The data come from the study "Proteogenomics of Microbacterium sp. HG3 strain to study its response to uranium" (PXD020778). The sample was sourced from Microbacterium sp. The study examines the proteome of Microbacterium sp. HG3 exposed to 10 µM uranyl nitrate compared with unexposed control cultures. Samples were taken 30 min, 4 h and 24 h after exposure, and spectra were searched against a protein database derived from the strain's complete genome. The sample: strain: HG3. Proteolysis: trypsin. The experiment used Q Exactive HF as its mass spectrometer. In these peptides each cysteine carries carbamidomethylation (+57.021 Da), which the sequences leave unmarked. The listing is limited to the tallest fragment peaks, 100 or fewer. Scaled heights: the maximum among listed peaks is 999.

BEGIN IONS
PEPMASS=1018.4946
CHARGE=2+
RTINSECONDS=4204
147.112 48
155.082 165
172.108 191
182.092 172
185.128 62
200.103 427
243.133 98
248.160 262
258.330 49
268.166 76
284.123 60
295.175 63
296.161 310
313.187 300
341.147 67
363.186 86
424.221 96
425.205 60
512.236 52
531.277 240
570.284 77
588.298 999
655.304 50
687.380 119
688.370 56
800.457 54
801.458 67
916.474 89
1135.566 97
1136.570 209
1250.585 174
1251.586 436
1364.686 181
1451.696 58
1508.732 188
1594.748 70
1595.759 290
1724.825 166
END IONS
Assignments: y1+ (147.11), internal-GP (155.08), a2+ (172.11), b2-H2O+ (182.09), internal-AL (185.13), b2+ (200.10), internal-LE (243.13), y2+ (248.16), internal-PAD (284.12), b3-H2O+ (295.18), b3-NH3+ (296.16), b3+ (313.19), internal-GPAD (341.15), y3+ (363.19), b4-H2O+ (424.22), b4-NH3+ (425.21), b5-NH3+ (512.24), y5+ (531.28), y6-H2O+ (570.28), y6+ (588.30), b7-H2O+ (655.30), y8+ (800.46), y11+ (1135.57), y12+ (1250.59), y16+ (1594.75)
Proposed sequence: QALESGSIDGYDLVGPADTK
Reliability: 0.99
PTMs: none | Molecular formula: C87H138N22O34 | Calculated mass: 2034.9746 Da | Backbone bonds with an ion: 11 of 19 | Order not fixed by the main ion series: Q1-A2, S5-I8, G10-D12, L13-V14, P16-A17